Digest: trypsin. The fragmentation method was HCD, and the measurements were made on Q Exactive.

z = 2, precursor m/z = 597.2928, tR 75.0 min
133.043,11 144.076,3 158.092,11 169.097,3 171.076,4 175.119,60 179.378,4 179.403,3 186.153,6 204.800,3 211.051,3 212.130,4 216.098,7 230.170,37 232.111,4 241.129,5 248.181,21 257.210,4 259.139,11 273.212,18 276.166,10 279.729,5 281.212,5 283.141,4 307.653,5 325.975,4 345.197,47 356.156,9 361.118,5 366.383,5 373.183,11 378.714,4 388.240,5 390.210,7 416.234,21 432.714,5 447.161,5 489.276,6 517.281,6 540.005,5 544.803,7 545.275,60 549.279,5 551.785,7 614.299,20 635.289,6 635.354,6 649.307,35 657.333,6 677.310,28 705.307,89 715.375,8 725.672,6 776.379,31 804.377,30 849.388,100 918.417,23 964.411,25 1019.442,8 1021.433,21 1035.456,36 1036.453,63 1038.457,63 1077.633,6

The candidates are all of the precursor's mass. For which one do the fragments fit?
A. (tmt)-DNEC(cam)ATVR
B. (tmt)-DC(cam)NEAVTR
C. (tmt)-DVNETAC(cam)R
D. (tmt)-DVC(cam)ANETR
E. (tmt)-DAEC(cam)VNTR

The answer is E, (tmt)-DAEC(cam)VNTR. Matched fragment ions of the b and y series: 3 for A, 5 for B, 3 for C, 5 for D and 12 for E.

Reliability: 99%
Peak labels: 175.119: y1 | 276.166: y2 | 390.210: y3 | 489.276: y4 | 649.307: y5 | 849.388: y7 | 345.197: b1 | 416.234: b2 | 545.275: b3 | 705.307: b4 | 804.377: b5 | 918.417: b6 | 158.092: y1-NH3 | 259.139: y2-NH3 | 373.183: y3-NH3 | 388.240: a2 | 517.281: a3 | 677.310: a4 | 776.379: a5 | 216.098: NT internal | 361.118: AEC(cam) internal | 133.043: imm(C(cam)) | 230.170: intact tag